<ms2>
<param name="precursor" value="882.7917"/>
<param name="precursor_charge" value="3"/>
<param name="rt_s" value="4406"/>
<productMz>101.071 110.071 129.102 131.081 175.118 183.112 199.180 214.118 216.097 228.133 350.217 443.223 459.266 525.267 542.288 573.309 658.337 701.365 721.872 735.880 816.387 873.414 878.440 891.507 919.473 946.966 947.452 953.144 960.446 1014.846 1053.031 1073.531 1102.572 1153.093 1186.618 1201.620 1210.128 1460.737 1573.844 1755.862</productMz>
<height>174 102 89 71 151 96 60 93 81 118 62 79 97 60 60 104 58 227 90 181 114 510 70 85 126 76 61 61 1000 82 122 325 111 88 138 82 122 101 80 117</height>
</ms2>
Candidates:
- GAVNTVVLHPNQTELISGDQNGNIR: 0.99
Monoisotopic mass: 2645.3521 Da; Precursor error: +0.4 ppm; Intensity explained: 85%; Cleavages seen: 16 of 24; Taxon: Marchantia polymorpha; Order not fixed by the main ion series: G1-V3, V7-L8, P10-T13, G22-I24
Peak labels:
* 175.118 = y1 +R
* 459.266 = y4 +GNI
* 573.309 = y5 +N
* 701.365 = y6 +Q
* 816.387 = y7 +D
* 873.414 = y8 +G
* 960.446 = y9 +S
* 1073.531 = y10 +I
* 1186.618 = y11 +L
* 658.337 = y12++ +E
* 1755.862 = y16
* 878.440 = y16++
* 946.966 = y17++ +H
* 1053.031 = y19++ +VL
* 1102.572 = y20++ +V
* 1153.093 = y21++ +T
* 1210.128 = y22++ +N
* 228.133 = b3 +GAV
* 443.223 = b5 +NT
* 542.288 = b6 +V
* 891.507 = b9 +VLH
* 1460.737 = b14
* 1573.844 = b15 +L
* 1201.620 = y22-NH3++
* 525.267 = b6-NH3
* 721.872 = b14-H2O++
* 101.071 = a2
* 214.118 = int. VN
* 216.097 = int. NT
* 350.217 = int. VLH
* 110.071 = imm H

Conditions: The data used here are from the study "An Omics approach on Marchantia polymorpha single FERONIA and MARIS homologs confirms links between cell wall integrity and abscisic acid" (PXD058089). Taxon: Marchantia polymorpha. The sample: run type: fraction series; material: thallus with rhizoids; pooled conditions: Tak-1, Tak-2, Mpfer-1, Mpmri-1; extract: strong cation exchange fractionation; fraction: SCX fraction 8. enzyme=trypsin. Fragmentation by HCD; spectra measured on Q Exactive Plus.